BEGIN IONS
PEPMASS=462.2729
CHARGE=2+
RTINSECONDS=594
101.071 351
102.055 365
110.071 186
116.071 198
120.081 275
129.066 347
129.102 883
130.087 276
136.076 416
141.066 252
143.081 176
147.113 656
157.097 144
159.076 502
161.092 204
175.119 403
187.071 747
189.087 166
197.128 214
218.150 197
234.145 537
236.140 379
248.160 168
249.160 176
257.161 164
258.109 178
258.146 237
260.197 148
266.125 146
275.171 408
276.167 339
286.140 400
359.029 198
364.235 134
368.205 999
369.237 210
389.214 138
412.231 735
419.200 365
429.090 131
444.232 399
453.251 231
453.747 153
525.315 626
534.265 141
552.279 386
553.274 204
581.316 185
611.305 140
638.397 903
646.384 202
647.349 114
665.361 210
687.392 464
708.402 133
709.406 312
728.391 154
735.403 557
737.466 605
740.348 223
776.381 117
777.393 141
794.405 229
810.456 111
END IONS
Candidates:
#1 GEVLIHQK (prob. 90%)
Modifications: none | Theoretical neutral mass: 922.5236 Da | Error: +8.3 ppm | Matched intensity: 42% | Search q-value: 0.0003 | From protein: UDP-N-acetylglucosamine 1-carboxyvinyltransferase (murA, F0REH6) | Position in protein: 334-341 | Precursor neutral mass: 922.531 Da
Fragment assignments: [(101.071, "imm Q"), (102.055, "imm E"), (110.071, "imm H"), (129.102, "y1-H2O"), (130.087, "y1-NH3"), (147.113, "y1"), (159.076, "a2"), (187.071, "b2"), (257.161, "y2-H2O"), (258.146, "a3"), (275.171, "y2"), (286.140, "b3"), (364.235, "int LIH"), (369.237, "y6++"), (389.214, "b7++"), (412.231, "y3"), (525.315, "y4"), (638.397, "y5"), (737.466, "y6")]
Likely also present: GAEIYNGAK, charge 2, m/z 461.74; its peaks: b2 129.066, y2 218.150, b3 258.109, y5 552.279, y6 665.361, y7 794.405

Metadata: Species listed for the study: Cellulophaga lytica and Pseudosulfitobacter pseudonitzschiae. Sample conditions: material: cells from agar colonies; medium: RMAR agar (1.2% agar). Enzyme used for proteolysis: trypsin. Fragmentation: HCD; instrument: Orbitrap Exploris 480.